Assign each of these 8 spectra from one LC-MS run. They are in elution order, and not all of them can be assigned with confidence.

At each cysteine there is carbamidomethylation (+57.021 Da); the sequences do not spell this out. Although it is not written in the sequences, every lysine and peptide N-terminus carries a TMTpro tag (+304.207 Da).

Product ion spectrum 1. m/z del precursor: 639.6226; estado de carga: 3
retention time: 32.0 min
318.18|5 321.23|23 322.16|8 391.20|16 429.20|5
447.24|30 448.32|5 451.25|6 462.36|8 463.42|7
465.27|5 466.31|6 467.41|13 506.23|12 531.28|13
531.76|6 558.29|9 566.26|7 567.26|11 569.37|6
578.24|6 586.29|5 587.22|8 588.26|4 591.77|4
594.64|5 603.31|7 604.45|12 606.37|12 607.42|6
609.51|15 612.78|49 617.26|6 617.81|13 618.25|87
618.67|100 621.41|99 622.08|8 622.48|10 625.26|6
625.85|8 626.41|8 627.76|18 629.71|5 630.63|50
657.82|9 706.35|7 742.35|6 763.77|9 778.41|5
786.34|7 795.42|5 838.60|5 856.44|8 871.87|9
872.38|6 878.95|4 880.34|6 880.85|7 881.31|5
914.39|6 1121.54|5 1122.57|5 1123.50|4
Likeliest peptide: TYGCQM[Oxidation]NVHDSER (probable, 90%)
Peak identities:
318.18|5(unknown) 321.23|23(unknown) 322.16|8(unknown) 391.20|16(y3) 429.20|5(unknown)
447.24|30(unknown) 448.32|5(unknown) 451.25|6(unknown) 462.36|8(unknown) 463.42|7(unknown)
465.27|5(unknown) 466.31|6(unknown) 467.41|13(unknown) 506.23|12(y4) 531.28|13(b6++)
531.76|6(unknown) 558.29|9(unknown) 566.26|7(y9++) 567.26|11(unknown) 569.37|6(b2)
578.24|6(unknown) 586.29|5(unknown) 587.22|8(unknown) 588.26|4(unknown) 591.77|4(unknown)
594.64|5(unknown) 603.31|7(unknown) 604.45|12(unknown) 606.37|12(unknown) 607.42|6(unknown)
609.51|15(unknown) 612.78|49(unknown) 617.26|6(unknown) 617.81|13(unknown) 618.25|87(unknown)
618.67|100(unknown) 621.41|99(unknown) 622.08|8(unknown) 622.48|10(unknown) 625.26|6(y5-H2O)
625.85|8(unknown) 626.41|8(b3) 627.76|18(unknown) 629.71|5(unknown) 630.63|50(unknown)
657.82|9(unknown) 706.35|7(b9++) 742.35|6(y6) 763.77|9(b10++) 778.41|5(unknown)
786.34|7(b4) 795.42|5(unknown) 838.60|5(unknown) 856.44|8(y7) 871.87|9(b12++)
872.38|6(unknown) 878.95|4(unknown) 880.34|6(unknown) 880.85|7(unknown) 881.31|5(unknown)
914.39|6(b5) 1121.54|5(unknown) 1122.57|5(unknown) 1123.50|4(unknown)

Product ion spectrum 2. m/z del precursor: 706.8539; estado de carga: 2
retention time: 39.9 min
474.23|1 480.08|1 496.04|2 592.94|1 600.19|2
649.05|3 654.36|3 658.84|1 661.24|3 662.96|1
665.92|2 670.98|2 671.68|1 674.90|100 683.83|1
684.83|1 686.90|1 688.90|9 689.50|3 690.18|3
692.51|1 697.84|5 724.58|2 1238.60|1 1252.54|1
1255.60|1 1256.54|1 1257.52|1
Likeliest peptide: GM[Oxidation]TAEEVAER (uncertain, 60%)
Peak identities:
474.23|1(unknown) 480.08|1(unknown) 496.04|2(unknown) 592.94|1(unknown) 600.19|2(unknown)
649.05|3(unknown) 654.36|3(unknown) 658.84|1(unknown) 661.24|3(unknown) 662.96|1(unknown)
665.92|2(unknown) 670.98|2(unknown) 671.68|1(unknown) 674.90|100(unknown) 683.83|1(unknown)
684.83|1(unknown) 686.90|1(unknown) 688.90|9(unknown) 689.50|3(unknown) 690.18|3(unknown)
692.51|1(unknown) 697.84|5(parent-H2O++) 724.58|2(unknown) 1238.60|1(unknown) 1252.54|1(unknown)
1255.60|1(unknown) 1256.54|1(unknown) 1257.52|1(unknown)

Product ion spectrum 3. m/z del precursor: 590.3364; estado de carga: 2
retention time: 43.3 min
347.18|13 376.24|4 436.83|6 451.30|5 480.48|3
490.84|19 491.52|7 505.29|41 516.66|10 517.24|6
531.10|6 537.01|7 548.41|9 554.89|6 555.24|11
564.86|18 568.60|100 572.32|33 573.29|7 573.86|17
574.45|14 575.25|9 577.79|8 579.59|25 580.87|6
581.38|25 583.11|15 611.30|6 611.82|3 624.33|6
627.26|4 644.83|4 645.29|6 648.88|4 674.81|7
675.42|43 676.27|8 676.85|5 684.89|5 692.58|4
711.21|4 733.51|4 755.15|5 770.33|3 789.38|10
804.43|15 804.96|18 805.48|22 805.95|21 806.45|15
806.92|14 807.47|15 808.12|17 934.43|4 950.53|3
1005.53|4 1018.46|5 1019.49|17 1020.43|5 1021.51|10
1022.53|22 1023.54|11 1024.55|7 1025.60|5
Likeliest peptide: AALDTSAAR (probable, 90%)
Peak identities:
347.18|13(unknown) 376.24|4(b1) 436.83|6(unknown) 451.30|5(unknown) 480.48|3(unknown)
490.84|19(unknown) 491.52|7(unknown) 505.29|41(y5) 516.66|10(unknown) 517.24|6(unknown)
531.10|6(unknown) 537.01|7(unknown) 548.41|9(unknown) 554.89|6(unknown) 555.24|11(unknown)
564.86|18(unknown) 568.60|100(unknown) 572.32|33(unknown) 573.29|7(unknown) 573.86|17(unknown)
574.45|14(unknown) 575.25|9(unknown) 577.79|8(unknown) 579.59|25(unknown) 580.87|6(unknown)
581.38|25(parent-H2O++) 583.11|15(unknown) 611.30|6(unknown) 611.82|3(unknown) 624.33|6(unknown)
627.26|4(unknown) 644.83|4(unknown) 645.29|6(unknown) 648.88|4(unknown) 674.81|7(unknown)
675.42|43(b4) 676.27|8(b4 isotope) 676.85|5(unknown) 684.89|5(unknown) 692.58|4(unknown)
711.21|4(unknown) 733.51|4(y7) 755.15|5(unknown) 770.33|3(unknown) 789.38|10(unknown)
804.43|15(y8) 804.96|18(unknown) 805.48|22(unknown) 805.95|21(unknown) 806.45|15(unknown)
806.92|14(unknown) 807.47|15(unknown) 808.12|17(unknown) 934.43|4(b7) 950.53|3(unknown)
1005.53|4(b8) 1018.46|5(unknown) 1019.49|17(unknown) 1020.43|5(unknown) 1021.51|10(unknown)
1022.53|22(unknown) 1023.54|11(unknown) 1024.55|7(unknown) 1025.60|5(unknown)

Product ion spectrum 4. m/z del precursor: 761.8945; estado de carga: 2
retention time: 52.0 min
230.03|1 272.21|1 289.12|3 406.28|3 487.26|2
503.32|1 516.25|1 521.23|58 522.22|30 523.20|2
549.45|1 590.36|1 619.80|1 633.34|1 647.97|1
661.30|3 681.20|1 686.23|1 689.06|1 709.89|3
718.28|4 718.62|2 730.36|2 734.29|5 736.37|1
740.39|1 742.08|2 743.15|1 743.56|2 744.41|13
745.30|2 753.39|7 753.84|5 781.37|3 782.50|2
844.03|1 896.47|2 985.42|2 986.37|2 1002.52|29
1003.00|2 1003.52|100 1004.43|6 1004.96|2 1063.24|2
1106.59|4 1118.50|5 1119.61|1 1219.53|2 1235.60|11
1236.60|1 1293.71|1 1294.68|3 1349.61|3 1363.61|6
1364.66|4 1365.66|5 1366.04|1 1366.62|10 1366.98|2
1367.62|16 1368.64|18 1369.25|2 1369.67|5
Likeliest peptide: TDPYGGPLENR (probable, 90%)
Peak identities:
230.03|1(unknown) 272.21|1(unknown) 289.12|3(y2) 406.28|3(b1) 487.26|2(unknown)
503.32|1(unknown) 516.25|1(unknown) 521.23|58(b2) 522.22|30(unknown) 523.20|2(unknown)
549.45|1(unknown) 590.36|1(unknown) 619.80|1(unknown) 633.34|1(unknown) 647.97|1(unknown)
661.30|3(unknown) 681.20|1(unknown) 686.23|1(unknown) 689.06|1(unknown) 709.89|3(unknown)
718.28|4(unknown) 718.62|2(unknown) 730.36|2(unknown) 734.29|5(unknown) 736.37|1(unknown)
740.39|1(unknown) 742.08|2(unknown) 743.15|1(unknown) 743.56|2(unknown) 744.41|13(unknown)
745.30|2(unknown) 753.39|7(unknown) 753.84|5(unknown) 781.37|3(b4) 782.50|2(unknown)
844.03|1(unknown) 896.47|2(unknown) 985.42|2(y9-NH3) 986.37|2(unknown) 1002.52|29(y9)
1003.00|2(unknown) 1003.52|100(unknown) 1004.43|6(unknown) 1004.96|2(unknown) 1063.24|2(unknown)
1106.59|4(unknown) 1118.50|5(unknown) 1119.61|1(unknown) 1219.53|2(unknown) 1235.60|11(unknown)
1236.60|1(unknown) 1293.71|1(unknown) 1294.68|3(unknown) 1349.61|3(unknown) 1363.61|6(unknown)
1364.66|4(unknown) 1365.66|5(unknown) 1366.04|1(unknown) 1366.62|10(unknown) 1366.98|2(unknown)
1367.62|16(unknown) 1368.64|18(unknown) 1369.25|2(unknown) 1369.67|5(unknown)

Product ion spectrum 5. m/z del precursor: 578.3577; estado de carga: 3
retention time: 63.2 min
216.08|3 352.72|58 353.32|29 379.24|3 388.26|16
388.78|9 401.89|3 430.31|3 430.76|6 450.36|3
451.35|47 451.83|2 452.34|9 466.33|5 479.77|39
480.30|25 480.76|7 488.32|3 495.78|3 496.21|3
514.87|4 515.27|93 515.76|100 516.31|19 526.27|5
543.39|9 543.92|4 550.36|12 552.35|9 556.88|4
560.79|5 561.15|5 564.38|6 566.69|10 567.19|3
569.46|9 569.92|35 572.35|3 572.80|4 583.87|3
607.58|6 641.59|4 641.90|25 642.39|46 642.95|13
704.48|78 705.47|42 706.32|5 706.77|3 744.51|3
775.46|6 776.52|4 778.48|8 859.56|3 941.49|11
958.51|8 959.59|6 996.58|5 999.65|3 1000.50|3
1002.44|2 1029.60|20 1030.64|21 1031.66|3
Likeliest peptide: NGVGVAGVAPGVK (secure, 99%)
Peak identities:
216.08|3(unknown) 352.72|58(y4++) 353.32|29(unknown) 379.24|3(unknown) 388.26|16(y5++)
388.78|9(unknown) 401.89|3(b6++) 430.31|3(b7++) 430.76|6(unknown) 450.36|3(unknown)
451.35|47(y1) 451.83|2(unknown) 452.34|9(unknown) 466.33|5(y7++) 479.77|39(b8++)
480.30|25(unknown) 480.76|7(unknown) 488.32|3(unknown) 495.78|3(unknown) 496.21|3(unknown)
514.87|4(unknown) 515.27|93(unknown) 515.76|100(b9++) 516.31|19(unknown) 526.27|5(unknown)
543.39|9(unknown) 543.92|4(unknown) 550.36|12(y2) 552.35|9(unknown) 556.88|4(unknown)
560.79|5(unknown) 561.15|5(unknown) 564.38|6(unknown) 566.69|10(unknown) 567.19|3(unknown)
569.46|9(unknown) 569.92|35(unknown) 572.35|3(unknown) 572.80|4(unknown) 583.87|3(unknown)
607.58|6(y3) 641.59|4(unknown) 641.90|25(b12++) 642.39|46(unknown) 642.95|13(unknown)
704.48|78(y4) 705.47|42(y4 isotope) 706.32|5(unknown) 706.77|3(unknown) 744.51|3(unknown)
775.46|6(y5) 776.52|4(unknown) 778.48|8(unknown) 859.56|3(b7) 941.49|11(unknown)
958.51|8(b8) 959.59|6(b8 isotope) 996.58|5(unknown) 999.65|3(unknown) 1000.50|3(unknown)
1002.44|2(unknown) 1029.60|20(b9) 1030.64|21(unknown) 1031.66|3(unknown)

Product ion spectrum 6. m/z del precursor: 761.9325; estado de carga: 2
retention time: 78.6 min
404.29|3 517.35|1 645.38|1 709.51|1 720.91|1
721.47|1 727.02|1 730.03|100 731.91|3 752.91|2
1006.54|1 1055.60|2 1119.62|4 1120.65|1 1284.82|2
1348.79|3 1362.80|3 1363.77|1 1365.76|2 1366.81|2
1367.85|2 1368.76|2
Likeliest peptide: VIQGLSM[Oxidation]AIDR (probable, 90%)
Peak identities:
404.29|3(b1) 517.35|1(b2) 645.38|1(unknown) 709.51|1(unknown) 720.91|1(unknown)
721.47|1(unknown) 727.02|1(unknown) 730.03|100(unknown) 731.91|3(unknown) 752.91|2(parent-H2O++)
1006.54|1(unknown) 1055.60|2(unknown) 1119.62|4(y10) 1120.65|1(b8) 1284.82|2(unknown)
1348.79|3(b10) 1362.80|3(unknown) 1363.77|1(unknown) 1365.76|2(unknown) 1366.81|2(unknown)
1367.85|2(unknown) 1368.76|2(unknown)

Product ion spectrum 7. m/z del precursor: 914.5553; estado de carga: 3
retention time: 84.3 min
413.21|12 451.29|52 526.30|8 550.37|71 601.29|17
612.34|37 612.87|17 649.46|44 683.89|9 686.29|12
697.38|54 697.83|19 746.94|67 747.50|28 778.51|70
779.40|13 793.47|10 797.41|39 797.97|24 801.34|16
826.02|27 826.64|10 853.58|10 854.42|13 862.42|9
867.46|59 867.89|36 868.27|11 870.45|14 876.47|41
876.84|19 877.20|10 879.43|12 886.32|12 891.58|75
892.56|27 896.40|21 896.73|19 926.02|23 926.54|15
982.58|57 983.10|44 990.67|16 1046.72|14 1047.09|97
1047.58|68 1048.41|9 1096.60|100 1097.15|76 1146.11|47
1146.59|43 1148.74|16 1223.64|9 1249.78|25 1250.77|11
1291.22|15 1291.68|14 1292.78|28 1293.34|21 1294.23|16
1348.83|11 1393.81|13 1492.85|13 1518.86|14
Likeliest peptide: IKEEDGIVTGTVIEVVK (secure, 99%)
Peak identities:
413.21|12(unknown) 451.29|52(y1) 526.30|8(unknown) 550.37|71(y2) 601.29|17(unknown)
612.34|37(b5++) 612.87|17(unknown) 649.46|44(y3) 683.89|9(unknown) 686.29|12(unknown)
697.38|54(b7++) 697.83|19(unknown) 746.94|67(b8++) 747.50|28(unknown) 778.51|70(y4)
779.40|13(y4 isotope) 793.47|10(unknown) 797.41|39(b9++) 797.97|24(unknown) 801.34|16(unknown)
826.02|27(b10++) 826.64|10(unknown) 853.58|10(unknown) 854.42|13(unknown) 862.42|9(unknown)
867.46|59(b11-H2O++) 867.89|36(unknown) 868.27|11(unknown) 870.45|14(unknown) 876.47|41(b11++)
876.84|19(unknown) 877.20|10(unknown) 879.43|12(unknown) 886.32|12(unknown) 891.58|75(y5)
892.56|27(y5 isotope) 896.40|21(unknown) 896.73|19(unknown) 926.02|23(b12++) 926.54|15(unknown)
982.58|57(b13++) 983.10|44(unknown) 990.67|16(y6) 1046.72|14(unknown) 1047.09|97(b14++)
1047.58|68(unknown) 1048.41|9(unknown) 1096.60|100(b15++) 1097.15|76(unknown) 1146.11|47(b16++)
1146.59|43(unknown) 1148.74|16(y8) 1223.64|9(b5) 1249.78|25(y9) 1250.77|11(y9 isotope)
1291.22|15(unknown) 1291.68|14(unknown) 1292.78|28(unknown) 1293.34|21(unknown) 1294.23|16(unknown)
1348.83|11(y10) 1393.81|13(b7) 1492.85|13(b8) 1518.86|14(y12)

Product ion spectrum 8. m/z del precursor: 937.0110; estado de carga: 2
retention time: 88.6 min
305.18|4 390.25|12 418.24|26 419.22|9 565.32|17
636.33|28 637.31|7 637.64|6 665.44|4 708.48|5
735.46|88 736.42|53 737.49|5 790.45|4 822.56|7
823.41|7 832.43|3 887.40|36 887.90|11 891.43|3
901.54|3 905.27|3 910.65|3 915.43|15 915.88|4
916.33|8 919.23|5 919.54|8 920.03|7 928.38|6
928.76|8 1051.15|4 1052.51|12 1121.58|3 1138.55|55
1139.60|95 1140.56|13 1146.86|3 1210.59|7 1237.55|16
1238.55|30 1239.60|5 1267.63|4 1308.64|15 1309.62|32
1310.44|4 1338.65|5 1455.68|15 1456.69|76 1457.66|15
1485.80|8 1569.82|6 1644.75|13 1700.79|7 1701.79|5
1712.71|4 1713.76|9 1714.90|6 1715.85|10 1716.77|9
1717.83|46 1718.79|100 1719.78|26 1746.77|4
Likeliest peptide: LFAVSSNDAGAFTLR (probable, 90%)
Peak identities:
305.18|4(unknown) 390.25|12(a1) 418.24|26(b1) 419.22|9(b1 isotope) 565.32|17(b2)
636.33|28(b3) 637.31|7(b3 isotope) 637.64|6(unknown) 665.44|4(unknown) 708.48|5(unknown)
735.46|88(b4 or y7) 736.42|53(unknown) 737.49|5(unknown) 790.45|4(unknown) 822.56|7(b5)
823.41|7(unknown) 832.43|3(y8-H2O) 887.40|36(unknown) 887.90|11(unknown) 891.43|3(b6-H2O)
901.54|3(unknown) 905.27|3(unknown) 910.65|3(unknown) 915.43|15(unknown) 915.88|4(unknown)
916.33|8(unknown) 919.23|5(unknown) 919.54|8(unknown) 920.03|7(unknown) 928.38|6(unknown)
928.76|8(unknown) 1051.15|4(unknown) 1052.51|12(unknown) 1121.58|3(unknown) 1138.55|55(y11)
1139.60|95(unknown) 1140.56|13(unknown) 1146.86|3(unknown) 1210.59|7(unknown) 1237.55|16(y12)
1238.55|30(a10) 1239.60|5(unknown) 1267.63|4(unknown) 1308.64|15(y13) 1309.62|32(a11)
1310.44|4(unknown) 1338.65|5(unknown) 1455.68|15(y14) 1456.69|76(a12) 1457.66|15(unknown)
1485.80|8(unknown) 1569.82|6(unknown) 1644.75|13(unknown) 1700.79|7(unknown) 1701.79|5(unknown)
1712.71|4(unknown) 1713.76|9(unknown) 1714.90|6(unknown) 1715.85|10(unknown) 1716.77|9(unknown)
1717.83|46(unknown) 1718.79|100(unknown) 1719.78|26(unknown) 1746.77|4(unknown)

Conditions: Sample organism: Streptomyces formicae. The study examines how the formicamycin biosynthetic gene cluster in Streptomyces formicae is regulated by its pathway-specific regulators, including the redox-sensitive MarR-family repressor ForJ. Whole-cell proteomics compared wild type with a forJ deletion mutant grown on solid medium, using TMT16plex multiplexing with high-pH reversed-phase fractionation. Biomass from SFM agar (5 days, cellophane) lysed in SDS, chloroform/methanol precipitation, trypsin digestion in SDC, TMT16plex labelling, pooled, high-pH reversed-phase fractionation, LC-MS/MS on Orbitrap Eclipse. Proteins were cut into peptides with trypsin. The fragmentation method was CID, and the measurements were made on Orbitrap Eclipse. Fragment m/z values are accurate only to about 0.5.